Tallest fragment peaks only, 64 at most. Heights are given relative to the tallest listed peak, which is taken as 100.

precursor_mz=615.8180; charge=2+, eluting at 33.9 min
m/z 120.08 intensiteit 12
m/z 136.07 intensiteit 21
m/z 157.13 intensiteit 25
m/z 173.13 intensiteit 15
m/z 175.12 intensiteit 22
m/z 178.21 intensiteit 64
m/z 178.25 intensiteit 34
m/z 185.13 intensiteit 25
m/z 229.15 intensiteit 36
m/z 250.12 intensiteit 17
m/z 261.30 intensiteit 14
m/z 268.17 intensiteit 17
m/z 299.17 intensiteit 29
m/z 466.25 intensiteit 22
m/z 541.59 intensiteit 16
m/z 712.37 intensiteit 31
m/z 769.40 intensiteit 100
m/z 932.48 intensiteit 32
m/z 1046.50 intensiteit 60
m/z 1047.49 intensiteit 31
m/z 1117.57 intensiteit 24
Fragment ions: 175.12 is y1+; 466.25 is y3+; 712.37 is y5+; 769.40 is y6+; 932.48 is y7+; 1046.50 is y8+; 185.13 is b2+; 299.17 is b3+; 157.13 is a2+; 120.08 is F immonium; 136.07 is Y immonium
Assignment: LANYGFVQYR, probability 0.99
Mods: none | Calculated monoisotopic mass: 1229.6193 Da | Precursor mass error: +1.7 ppm | Matched intensity: 58% | Bonds covered: 6 of 9 | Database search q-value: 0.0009 | Measured neutral mass: 1229.621 Da | Order not shown by the fragments: L1-A2, F6-V7, Q8-Y9

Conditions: The biological material was derived from Pyropia haitanensis. Sample conditions: material: thalli; treatment: hydrated (control). Cleavage enzyme: trypsin. Data were collected with HCD fragmentation on Orbitrap Fusion Lumos.